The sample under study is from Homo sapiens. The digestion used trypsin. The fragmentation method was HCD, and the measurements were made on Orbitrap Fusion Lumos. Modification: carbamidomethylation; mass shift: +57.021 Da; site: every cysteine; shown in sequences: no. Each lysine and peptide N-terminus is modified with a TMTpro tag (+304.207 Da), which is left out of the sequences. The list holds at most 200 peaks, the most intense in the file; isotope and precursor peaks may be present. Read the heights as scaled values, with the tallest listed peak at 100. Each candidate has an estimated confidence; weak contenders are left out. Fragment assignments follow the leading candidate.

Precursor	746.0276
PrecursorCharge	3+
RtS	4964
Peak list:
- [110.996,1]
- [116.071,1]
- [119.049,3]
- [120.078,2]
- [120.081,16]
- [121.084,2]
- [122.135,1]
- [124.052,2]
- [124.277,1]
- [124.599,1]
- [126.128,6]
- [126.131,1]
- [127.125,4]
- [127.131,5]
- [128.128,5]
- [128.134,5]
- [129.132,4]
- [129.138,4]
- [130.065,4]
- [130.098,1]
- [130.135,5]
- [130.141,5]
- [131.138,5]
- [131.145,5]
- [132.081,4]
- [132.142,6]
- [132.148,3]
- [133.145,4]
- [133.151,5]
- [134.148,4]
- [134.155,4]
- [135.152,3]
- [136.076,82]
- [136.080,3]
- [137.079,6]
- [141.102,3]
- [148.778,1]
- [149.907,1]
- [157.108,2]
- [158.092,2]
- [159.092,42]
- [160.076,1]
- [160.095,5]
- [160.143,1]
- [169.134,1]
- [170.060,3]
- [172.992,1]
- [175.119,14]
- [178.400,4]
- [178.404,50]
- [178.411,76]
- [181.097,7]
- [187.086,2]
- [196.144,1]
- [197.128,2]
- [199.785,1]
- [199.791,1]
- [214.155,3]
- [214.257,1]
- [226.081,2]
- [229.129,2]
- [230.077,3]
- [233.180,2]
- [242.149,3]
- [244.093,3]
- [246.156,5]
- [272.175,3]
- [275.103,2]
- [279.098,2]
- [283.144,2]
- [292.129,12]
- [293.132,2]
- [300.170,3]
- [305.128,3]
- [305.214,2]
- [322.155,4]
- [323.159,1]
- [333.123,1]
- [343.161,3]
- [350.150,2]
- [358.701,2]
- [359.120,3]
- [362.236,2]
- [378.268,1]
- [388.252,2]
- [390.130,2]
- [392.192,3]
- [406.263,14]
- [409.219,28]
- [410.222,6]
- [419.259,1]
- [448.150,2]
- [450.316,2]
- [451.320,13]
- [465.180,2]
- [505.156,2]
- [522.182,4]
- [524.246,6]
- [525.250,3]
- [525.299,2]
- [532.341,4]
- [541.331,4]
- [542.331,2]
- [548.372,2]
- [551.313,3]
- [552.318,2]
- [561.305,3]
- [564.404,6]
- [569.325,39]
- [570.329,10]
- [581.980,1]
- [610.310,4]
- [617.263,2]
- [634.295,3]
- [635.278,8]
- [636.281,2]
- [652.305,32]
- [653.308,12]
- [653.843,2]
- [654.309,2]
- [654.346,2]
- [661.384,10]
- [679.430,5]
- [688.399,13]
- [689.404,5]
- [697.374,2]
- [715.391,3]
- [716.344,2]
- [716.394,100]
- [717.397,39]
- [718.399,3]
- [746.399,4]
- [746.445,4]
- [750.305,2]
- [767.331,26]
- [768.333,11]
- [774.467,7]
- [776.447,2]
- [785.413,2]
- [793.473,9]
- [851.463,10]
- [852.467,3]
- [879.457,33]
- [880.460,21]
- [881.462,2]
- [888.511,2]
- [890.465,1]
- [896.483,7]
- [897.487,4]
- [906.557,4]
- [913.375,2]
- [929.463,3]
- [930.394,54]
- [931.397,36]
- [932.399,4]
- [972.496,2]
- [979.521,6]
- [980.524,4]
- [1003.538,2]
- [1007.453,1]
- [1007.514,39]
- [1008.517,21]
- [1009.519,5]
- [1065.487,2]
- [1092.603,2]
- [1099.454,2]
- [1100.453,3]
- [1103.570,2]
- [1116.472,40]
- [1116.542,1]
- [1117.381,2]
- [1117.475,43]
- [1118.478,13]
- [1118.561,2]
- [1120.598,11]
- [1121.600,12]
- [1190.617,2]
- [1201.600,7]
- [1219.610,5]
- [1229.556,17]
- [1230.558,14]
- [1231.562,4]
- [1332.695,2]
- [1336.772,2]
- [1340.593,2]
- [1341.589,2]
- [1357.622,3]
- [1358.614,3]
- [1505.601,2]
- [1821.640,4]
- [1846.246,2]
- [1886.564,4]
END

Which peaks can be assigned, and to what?
| m/z | ion |
|---|---|
| 175.119 | y(1) |
| 246.156 | y(2) |
| 409.219 | y(3) |
| 524.246 | y(4) |
| 652.305 | y(5) |
| 767.331 | y(6) |
| 930.394 | y(7) |
| 1116.472 | y(8) |
| 1229.556 | y(9) |
| 1357.622 | y(10) |
| 406.263 | b(1) |
| 569.325 | b(2) |
| 716.394 | b(3) |
| 879.457 | b(4) |
| 1007.514 | b(5) |
| 1120.598 | b(6) |
| 157.108 | y(1)-H2O |
| 158.092 | y(1)-NH3 |
| 229.129 | y(2)-NH3 |
| 392.192 | y(3)-NH3 |
| 634.295 | y(5)-H2O |
| 635.278 | y(5)-NH3 |
| 750.305 | y(6)-NH3 |
| 913.375 | y(7)-NH3 |
| 1099.454 | y(8)-NH3 |
| 1340.593 | y(10)-NH3 |
| 551.313 | b(2)-H2O |
| 1103.570 | b(6)-NH3 |
| 378.268 | a(1) |
| 541.331 | a(2) |
| 688.399 | a(3) |
| 851.463 | a(4) |
| 979.521 | a(5) |
| 1092.603 | a(6) |
| 214.155 | int QL-CO |
| 242.149 | int QL |
| 244.093 | int DQ |
| 272.175 | int LW-CO |
| 279.098 | int YD |
| 292.129 | int YQ |
| 300.170 | int LW |
| 322.155 | int WY-CO |
| 350.150 | int WY |
| 359.120 | int DQD |
| 465.180 | int WYD |
| 522.182 | int YDQD |
| 120.081 | imm F |
| 136.076 | imm Y |
| 159.092 | imm W |
| 305.214 | whole tag |
| 126.128 | tag reporter |
| 126.131 | tag reporter |
| 127.125 | tag reporter |
| 127.131 | tag reporter |
| 128.128 | tag reporter |
| 128.134 | tag reporter |
| 129.132 | tag reporter |
| 129.138 | tag reporter |
| 130.135 | tag reporter |
| 130.141 | tag reporter |
| 131.138 | tag reporter |
| 131.145 | tag reporter |
| 132.142 | tag reporter |
| 132.148 | tag reporter |
| 133.145 | tag reporter |
| 133.151 | tag reporter |
| 134.148 | tag reporter |
| 134.155 | tag reporter |
| 135.152 | tag reporter |
| 121.084 | imm F M+1 |
| 137.079 | imm Y M+1 |
| 160.095 | imm W M+1 |
| 293.132 | int YQ M+1 |
| 323.159 | int WY-CO M+1 |
| 410.222 | y(3) M+1 |
| 525.250 | y(4) M+1 |
| 542.331 | a(2) M+1 |
| 552.318 | b(2)-H2O M+1 |
| 570.329 | b(2) M+1 |
| 636.281 | y(5)-NH3 M+1 |
| 653.308 | y(5) M+1 |
| 654.309 | y(5) M+2 |
| 689.404 | a(3) M+1 |
| 717.397 | b(3) M+1 |
| 718.399 | b(3) M+2 |
| 768.333 | y(6) M+1 |
| 852.467 | a(4) M+1 |
| 880.460 | b(4) M+1 |
| 881.462 | b(4) M+2 |
| 931.397 | y(7) M+1 |
| 932.399 | y(7) M+2 |
| 980.524 | a(5) M+1 |
| 1008.517 | b(5) M+1 |
| 1009.519 | b(5) M+2 |
| 1100.453 | y(8)-NH3 M+1 |
| 1117.475 | y(8) M+1 |
| 1118.478 | y(8) M+2 |
| 1121.600 | b(6) M+1 |
| 1230.558 | y(9) M+1 |
| 1231.562 | y(9) M+2 |
| 1341.589 | y(10)-NH3 M+1 |
| 1358.614 | y(10) M+1 |

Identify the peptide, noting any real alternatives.
TYFYQLWYDQDYAR 0.99
Apparently also in the isolation window: NLELNDDTILNDIK (3+, m/z 746.75): y(1) 451.320, b(2) 532.341, y(2) 564.404, b(3) 661.384, y(3) 679.430, b(4) 774.467, y(4) 793.473, b(5) 888.511, y(5) 906.557, b(6) 1003.538, b(7) 1118.561, b(8) 1219.610, b(9) 1332.695